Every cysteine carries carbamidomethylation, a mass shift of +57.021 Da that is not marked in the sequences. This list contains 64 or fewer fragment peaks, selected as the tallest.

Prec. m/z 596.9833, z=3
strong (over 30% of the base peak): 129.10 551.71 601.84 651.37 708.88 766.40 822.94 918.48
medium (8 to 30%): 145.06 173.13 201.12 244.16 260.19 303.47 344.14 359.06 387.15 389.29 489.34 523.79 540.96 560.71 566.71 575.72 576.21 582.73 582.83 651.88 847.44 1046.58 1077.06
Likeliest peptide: GSLDDVGVKAENDKTLK - confident
PTMs: none; Monoisotopic mass: 1787.9265 Da; Intensity explained: 69%; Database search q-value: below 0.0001; Protein: Oligopeptide ABC transporter (Binding lipoprotein) (BATR1942_03350, A0ABM5LUU7); Protein positions: 155-171; Protein's organism: Bacillus atrophaeus; Observed mass: 1787.928 Da
Interpreted peaks: 260.19 [y2], 489.34 [y4], 847.44 [y7], 918.48 [y8], 1046.58 [y9], 523.79 [y9^2], 601.84 [y11^2], 651.37 [y12^2], 708.88 [y13^2], 766.40 [y14^2], 822.94 [y15^2], 145.06 [b2], 129.10 [y1-18], 173.13 [SL-28 internal], 201.12 [SL internal], 344.14 [LDD internal], 387.15 [DDVG internal]

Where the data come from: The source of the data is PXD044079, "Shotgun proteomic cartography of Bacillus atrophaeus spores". Organism(s): Bacillus atrophaeus ATCC 9372. Recorded for this sample: strain: ATCC 9372; material: spores; extract: SDS-PAGE single band, trypsin digest. The protease used was trypsin. Acquisition instrument: Q Exactive HF.